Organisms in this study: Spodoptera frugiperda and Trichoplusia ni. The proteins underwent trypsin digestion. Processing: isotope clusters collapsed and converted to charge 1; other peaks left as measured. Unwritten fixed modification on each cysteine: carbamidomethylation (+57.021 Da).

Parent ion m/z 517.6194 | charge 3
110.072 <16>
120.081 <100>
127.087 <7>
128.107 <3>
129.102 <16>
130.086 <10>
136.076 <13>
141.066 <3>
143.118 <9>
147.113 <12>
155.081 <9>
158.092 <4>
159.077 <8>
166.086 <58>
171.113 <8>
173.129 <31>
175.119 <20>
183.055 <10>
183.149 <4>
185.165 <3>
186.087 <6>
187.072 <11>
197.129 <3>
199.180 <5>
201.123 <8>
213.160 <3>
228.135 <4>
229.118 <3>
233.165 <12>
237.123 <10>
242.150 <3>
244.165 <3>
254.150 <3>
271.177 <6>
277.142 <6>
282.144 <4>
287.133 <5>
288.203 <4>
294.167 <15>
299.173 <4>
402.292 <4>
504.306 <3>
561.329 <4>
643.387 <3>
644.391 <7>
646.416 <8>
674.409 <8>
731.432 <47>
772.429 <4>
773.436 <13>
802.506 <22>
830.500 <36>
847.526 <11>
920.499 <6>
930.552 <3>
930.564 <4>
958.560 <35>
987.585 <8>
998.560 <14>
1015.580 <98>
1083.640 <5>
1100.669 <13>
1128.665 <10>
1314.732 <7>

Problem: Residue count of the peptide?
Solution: Residues: 15.

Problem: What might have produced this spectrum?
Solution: HRPIGIGVQGLADAF
Confidence: almost certain
Other contenders: none in contention

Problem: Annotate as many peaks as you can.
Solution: 110.072: imm. H, 120.081: imm. F, 143.118: internal IG-CO, 158.092: internal QG-CO, 159.077: internal AD-CO, 166.086: y1, 171.113: internal IG, 186.087: internal QG, 187.072: internal AD, 228.135: internal VQ, 237.123: y2, 242.150: internal GLA, 277.142: b2-NH3, 294.167: b2, 299.173: internal QGL, 504.306: b4, 561.329: b5, 646.416: a6, 674.409: b6, 731.432: b7, 802.506: a8, 830.500: b8, 930.564: a9, 958.560: b9, 987.585: a10, 998.560: b10-NH3, 1015.580: b10, 1100.669: a11, 1128.665: b11, 1314.732: b13

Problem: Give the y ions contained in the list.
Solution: y1 and y2.

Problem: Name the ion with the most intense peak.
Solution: m/z 120.081 is due to imm. F, that is, the immonium ion of phenylalanine.